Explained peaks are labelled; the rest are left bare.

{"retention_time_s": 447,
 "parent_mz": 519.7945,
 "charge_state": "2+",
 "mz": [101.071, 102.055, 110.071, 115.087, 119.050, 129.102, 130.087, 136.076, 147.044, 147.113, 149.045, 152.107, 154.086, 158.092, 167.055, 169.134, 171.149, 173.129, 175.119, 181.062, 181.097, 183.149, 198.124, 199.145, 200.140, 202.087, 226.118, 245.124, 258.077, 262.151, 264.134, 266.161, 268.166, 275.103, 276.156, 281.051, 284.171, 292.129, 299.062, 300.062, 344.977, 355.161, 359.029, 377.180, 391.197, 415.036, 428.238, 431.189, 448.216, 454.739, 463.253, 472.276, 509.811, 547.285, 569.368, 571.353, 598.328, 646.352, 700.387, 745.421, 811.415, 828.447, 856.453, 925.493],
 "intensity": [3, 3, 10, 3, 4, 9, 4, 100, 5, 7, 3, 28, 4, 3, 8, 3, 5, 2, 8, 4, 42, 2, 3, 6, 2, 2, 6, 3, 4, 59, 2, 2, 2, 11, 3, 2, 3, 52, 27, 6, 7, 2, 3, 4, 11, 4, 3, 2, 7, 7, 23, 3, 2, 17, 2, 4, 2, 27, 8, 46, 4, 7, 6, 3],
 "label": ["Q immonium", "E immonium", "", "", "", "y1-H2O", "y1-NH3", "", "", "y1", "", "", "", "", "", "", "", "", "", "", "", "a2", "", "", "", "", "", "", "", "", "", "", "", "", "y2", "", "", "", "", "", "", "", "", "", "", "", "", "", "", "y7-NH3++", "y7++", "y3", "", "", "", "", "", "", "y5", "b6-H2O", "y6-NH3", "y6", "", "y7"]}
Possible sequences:
* IPQEVK[Crotonyl]EK 99%
Modified residues: crotonylation on K6 | Theoretical neutral mass: 1037.5757 Da | Precursor mass error: -1.2 ppm | Share of listed intensity explained: 20% | Protein: Sugar phosphatase YidA (yidA, P0A8Y5) | Organism: Escherichia coli | Precursor neutral mass: 1037.574 Da | Stretches of unproven order: E4-V5

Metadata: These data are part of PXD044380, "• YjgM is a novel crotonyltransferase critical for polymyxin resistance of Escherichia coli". The sample analysed here came from Escherichia coli. Recorded for this sample: material: whole-cell protein; genotype: wild type; extract: crotonyl-lysine peptide enrichment. The protease here was trypsin. Spectra from Q Exactive, fragmentation method HCD.